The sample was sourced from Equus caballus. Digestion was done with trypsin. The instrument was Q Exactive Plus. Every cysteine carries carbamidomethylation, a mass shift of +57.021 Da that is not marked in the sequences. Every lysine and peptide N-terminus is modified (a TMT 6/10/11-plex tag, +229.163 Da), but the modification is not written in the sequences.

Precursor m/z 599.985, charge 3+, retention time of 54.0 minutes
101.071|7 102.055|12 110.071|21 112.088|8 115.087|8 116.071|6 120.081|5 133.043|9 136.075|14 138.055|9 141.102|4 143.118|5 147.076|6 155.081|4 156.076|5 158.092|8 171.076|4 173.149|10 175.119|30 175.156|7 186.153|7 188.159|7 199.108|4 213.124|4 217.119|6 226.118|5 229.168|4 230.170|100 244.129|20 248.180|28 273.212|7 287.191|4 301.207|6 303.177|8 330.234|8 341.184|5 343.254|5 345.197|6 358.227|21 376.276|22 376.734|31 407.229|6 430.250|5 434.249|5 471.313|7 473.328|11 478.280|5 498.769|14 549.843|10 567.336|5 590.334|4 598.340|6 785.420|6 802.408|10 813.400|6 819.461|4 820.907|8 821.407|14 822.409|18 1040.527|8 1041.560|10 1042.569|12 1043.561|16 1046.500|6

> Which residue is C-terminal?
R (arginine).

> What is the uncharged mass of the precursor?
A neutral mass of 1796.933 Da follows from (m/z − 1.00728) × 3.

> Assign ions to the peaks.
175.119: y1, 376.734: y4^2, 434.249: y5^2, 498.769: y6^2, 358.227: b1, 471.313: b2, 802.408: b5, 158.092: y1-NH3, 330.234: a1, 101.071: immonium Q, 102.055: immonium E, 112.088: immonium R-NH3, 136.075: immonium Y, 230.170: tag ion

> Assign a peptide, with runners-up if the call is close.
QLESDEDGKYR [99%]

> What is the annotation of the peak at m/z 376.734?
The peak at m/z 376.734 is the ion y4^2, which here means the last 4 residues (GKYR), charge 2+.

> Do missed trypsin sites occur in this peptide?
missed=1; after K9.

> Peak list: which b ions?
b1, b2 and b5.